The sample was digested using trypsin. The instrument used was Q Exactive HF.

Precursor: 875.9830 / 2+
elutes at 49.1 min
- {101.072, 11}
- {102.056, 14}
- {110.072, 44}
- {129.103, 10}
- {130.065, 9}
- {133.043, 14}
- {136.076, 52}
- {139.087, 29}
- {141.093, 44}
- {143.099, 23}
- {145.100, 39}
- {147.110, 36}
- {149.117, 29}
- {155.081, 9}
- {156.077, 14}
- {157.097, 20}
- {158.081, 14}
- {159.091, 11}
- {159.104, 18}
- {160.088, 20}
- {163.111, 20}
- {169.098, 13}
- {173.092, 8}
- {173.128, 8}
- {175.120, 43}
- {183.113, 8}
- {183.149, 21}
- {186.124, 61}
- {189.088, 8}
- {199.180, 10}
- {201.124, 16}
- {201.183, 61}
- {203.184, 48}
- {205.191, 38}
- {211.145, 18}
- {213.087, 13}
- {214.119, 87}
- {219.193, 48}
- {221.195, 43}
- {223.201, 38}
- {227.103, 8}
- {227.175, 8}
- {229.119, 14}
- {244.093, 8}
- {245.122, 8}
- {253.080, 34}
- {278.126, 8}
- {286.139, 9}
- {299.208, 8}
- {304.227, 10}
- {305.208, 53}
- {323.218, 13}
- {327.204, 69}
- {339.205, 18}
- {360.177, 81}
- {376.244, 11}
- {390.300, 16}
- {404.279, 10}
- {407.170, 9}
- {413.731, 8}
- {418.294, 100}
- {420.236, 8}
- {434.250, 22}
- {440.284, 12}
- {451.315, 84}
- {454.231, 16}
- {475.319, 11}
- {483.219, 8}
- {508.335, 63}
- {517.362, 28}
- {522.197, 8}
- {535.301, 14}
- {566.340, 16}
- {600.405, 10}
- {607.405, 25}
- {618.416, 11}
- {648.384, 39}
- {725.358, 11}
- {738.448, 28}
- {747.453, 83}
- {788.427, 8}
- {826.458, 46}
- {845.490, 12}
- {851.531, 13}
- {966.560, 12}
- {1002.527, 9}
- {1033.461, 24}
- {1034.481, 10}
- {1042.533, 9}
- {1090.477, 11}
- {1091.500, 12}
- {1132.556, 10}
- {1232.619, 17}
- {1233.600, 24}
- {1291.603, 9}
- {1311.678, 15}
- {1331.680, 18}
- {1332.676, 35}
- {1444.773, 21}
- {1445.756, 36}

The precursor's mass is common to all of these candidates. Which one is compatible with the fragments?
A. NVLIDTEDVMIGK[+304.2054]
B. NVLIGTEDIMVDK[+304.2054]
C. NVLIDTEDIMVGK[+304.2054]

C
Matched b and y fragment ions: 8 for A, 6 for B and 10 for C.

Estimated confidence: 99%
Peak identities:
* 102.056 = immonium E
* 186.124 = a2
* 214.119 = b2
* 299.208 = a3
* 327.204 = b3
* 440.284 = b4
* 451.315 = y1
* 508.335 = y2
* 607.405 = y3
* 738.448 = y4
* 851.531 = y5
* 966.560 = y6
* 1311.678 = y9